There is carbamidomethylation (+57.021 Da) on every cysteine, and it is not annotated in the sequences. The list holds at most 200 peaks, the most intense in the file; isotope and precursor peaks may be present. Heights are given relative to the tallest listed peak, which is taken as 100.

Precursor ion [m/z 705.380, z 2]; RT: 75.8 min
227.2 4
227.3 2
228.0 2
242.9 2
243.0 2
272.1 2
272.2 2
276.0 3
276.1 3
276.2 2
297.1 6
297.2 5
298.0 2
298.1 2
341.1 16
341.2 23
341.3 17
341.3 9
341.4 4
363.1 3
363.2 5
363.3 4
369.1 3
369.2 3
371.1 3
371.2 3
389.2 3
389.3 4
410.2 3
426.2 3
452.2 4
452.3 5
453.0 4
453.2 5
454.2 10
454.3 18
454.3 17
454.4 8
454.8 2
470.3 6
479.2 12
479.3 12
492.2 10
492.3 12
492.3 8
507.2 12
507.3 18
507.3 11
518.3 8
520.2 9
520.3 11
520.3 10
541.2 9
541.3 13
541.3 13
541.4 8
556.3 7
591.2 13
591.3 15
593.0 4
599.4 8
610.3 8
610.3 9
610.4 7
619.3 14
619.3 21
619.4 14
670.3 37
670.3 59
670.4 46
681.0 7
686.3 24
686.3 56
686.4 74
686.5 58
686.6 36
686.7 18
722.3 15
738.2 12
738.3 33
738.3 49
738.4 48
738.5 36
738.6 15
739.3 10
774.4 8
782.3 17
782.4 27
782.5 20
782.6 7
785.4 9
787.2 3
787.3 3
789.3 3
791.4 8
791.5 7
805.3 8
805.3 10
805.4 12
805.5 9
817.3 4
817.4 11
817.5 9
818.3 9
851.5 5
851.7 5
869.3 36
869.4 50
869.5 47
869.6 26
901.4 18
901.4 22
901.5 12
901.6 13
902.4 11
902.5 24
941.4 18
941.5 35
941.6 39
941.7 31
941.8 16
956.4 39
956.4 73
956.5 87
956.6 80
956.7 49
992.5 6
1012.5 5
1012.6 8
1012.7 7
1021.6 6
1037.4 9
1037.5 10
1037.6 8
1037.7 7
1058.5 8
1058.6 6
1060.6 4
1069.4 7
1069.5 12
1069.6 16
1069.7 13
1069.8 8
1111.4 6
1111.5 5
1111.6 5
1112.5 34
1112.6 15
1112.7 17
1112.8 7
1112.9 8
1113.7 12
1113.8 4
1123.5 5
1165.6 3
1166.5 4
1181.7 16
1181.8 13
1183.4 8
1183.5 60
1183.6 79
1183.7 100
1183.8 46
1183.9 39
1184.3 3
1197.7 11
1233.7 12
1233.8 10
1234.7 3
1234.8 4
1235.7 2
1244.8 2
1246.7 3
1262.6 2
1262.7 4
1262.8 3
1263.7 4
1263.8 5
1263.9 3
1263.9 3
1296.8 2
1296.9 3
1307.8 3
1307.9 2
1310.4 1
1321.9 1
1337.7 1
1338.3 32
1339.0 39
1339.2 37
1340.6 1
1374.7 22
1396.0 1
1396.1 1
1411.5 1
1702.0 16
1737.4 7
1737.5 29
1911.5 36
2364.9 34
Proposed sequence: IINLSSYTEIEK
P(correct): 0.85
Other candidates: none of these [0.15]
PTMs: none
Chemical formula: C63H104N14O22
Cleavages seen: 11 of 11
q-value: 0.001
Protein match: Lon protease (lon, Q6MTF4)
Protein positions: 508-519
Cleavage: one end was not made by the enzyme
Stretches of unproven order: none
Fragment ions: 276.1: y2, 389.3: y3, 518.3: y4, 619.3: y5, 782.4: y6, 869.4: y7, 956.5: y8, 1069.6: y9, 1183.7: y10, 1296.9: y11, 227.2: b2, 341.2: b3, 454.3: b4, 541.3: b5, 791.4: b7, 1021.6: b9, 1263.8: b11, 851.5: y7-H2O, 1165.6: y10-H2O, 1166.5: y10-NH3, 610.3: b6-H2O, 774.4: b7-NH3, 1246.7: b11-NH3

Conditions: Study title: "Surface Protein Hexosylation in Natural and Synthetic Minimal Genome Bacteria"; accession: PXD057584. Species listed for the study: Mycoplasmoides genitalium G37 and Mycoplasma mycoides subsp. capri str. GM12. The protease used was trypsin. The instrument in this experiment was LTQ Orbitrap Velos Pro. Fragment tolerance: 0.5 m/z.